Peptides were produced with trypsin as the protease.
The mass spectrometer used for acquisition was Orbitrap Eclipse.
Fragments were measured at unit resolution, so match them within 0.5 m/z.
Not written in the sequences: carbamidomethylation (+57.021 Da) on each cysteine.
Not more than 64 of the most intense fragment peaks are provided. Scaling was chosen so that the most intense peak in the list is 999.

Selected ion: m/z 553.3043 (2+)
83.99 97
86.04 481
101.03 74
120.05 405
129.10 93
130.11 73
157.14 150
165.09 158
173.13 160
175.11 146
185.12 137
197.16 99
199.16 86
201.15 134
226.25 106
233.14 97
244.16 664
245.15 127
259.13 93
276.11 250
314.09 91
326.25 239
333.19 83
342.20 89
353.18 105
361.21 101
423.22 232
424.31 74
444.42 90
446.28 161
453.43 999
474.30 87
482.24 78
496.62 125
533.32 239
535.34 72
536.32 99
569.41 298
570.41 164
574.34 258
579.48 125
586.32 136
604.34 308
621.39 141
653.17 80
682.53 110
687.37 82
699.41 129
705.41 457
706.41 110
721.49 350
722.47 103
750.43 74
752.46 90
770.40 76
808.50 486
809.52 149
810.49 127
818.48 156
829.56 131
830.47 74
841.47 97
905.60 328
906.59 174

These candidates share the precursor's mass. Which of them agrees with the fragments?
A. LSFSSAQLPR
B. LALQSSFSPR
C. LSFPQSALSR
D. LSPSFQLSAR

LSPSFQLSAR, candidate D. The counts of b and y ions that match are 6 for A, 4 for B, 7 for C and 11 for D.

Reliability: near certain, 99%
Explained peaks: immonium F = 120.05, y1-H2O+ = 157.14, a2+ = 173.13, y1+ = 175.11, b2+ = 201.15, y3+ = 333.19, y6++ = 361.21, y4+ = 446.28, y8++ = 453.43, y5+ = 574.34, y6+ = 721.49, y6+ iso1 = 722.47, y7+ = 808.50, y7+ iso1 = 809.52, y8+ = 905.60, y8+ iso1 = 906.59